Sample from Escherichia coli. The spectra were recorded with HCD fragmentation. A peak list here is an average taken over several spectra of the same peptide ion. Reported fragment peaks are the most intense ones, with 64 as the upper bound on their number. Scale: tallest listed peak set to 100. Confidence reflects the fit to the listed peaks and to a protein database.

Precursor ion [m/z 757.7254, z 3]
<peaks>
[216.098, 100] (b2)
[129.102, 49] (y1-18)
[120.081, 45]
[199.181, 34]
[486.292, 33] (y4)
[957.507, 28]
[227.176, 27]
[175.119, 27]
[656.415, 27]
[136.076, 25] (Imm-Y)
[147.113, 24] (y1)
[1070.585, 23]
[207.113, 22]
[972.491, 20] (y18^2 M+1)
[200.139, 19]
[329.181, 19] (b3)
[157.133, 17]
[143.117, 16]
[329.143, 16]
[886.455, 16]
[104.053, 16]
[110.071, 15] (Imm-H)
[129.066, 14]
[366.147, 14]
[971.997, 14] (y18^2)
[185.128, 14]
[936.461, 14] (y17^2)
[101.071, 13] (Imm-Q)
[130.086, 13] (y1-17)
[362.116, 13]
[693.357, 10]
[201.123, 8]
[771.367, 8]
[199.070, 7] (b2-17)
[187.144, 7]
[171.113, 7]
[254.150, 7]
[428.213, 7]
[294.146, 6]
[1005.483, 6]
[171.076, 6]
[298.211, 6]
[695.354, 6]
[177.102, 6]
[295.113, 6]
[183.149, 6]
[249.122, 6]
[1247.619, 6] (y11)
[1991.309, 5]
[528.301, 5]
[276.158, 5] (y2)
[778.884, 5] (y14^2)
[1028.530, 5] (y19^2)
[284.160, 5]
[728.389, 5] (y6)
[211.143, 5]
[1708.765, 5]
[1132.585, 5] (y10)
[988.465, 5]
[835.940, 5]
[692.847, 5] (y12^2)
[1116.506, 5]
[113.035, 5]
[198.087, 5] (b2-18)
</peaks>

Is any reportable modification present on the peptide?
No, none.

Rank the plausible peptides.
TNIATTITAHDAGYINQPLEK
ID confidence: very high, 99%